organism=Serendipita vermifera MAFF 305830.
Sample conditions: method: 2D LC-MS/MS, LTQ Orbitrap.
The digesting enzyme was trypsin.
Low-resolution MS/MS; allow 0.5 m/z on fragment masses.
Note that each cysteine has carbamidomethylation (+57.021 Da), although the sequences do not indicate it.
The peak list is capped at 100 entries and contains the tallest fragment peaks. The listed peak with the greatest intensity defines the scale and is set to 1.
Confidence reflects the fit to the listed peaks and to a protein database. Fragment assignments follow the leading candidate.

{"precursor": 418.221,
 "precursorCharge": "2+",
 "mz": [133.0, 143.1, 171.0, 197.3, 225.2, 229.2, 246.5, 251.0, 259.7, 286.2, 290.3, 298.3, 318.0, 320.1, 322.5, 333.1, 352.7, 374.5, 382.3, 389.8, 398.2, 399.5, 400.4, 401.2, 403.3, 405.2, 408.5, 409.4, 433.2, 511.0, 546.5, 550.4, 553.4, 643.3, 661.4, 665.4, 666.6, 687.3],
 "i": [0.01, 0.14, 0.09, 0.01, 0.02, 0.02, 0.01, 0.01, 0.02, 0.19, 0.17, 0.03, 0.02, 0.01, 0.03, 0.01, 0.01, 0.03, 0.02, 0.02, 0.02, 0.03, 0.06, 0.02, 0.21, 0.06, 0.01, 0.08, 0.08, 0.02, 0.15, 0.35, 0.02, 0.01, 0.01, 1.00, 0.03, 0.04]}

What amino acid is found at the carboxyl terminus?
Arginine, R.

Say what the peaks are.
290.3 y2 +DR, 403.3 y3 +I, 550.4 y4 +F, 665.4 y5 +D, 171.0 b2 +GL, 286.2 b3 +D, 433.2 b4 +F, 546.5 b5 +I, 143.1 a2, 405.2 a4, 409.4 precursor-H2O++

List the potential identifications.
GLDFIDR
Certainty: confident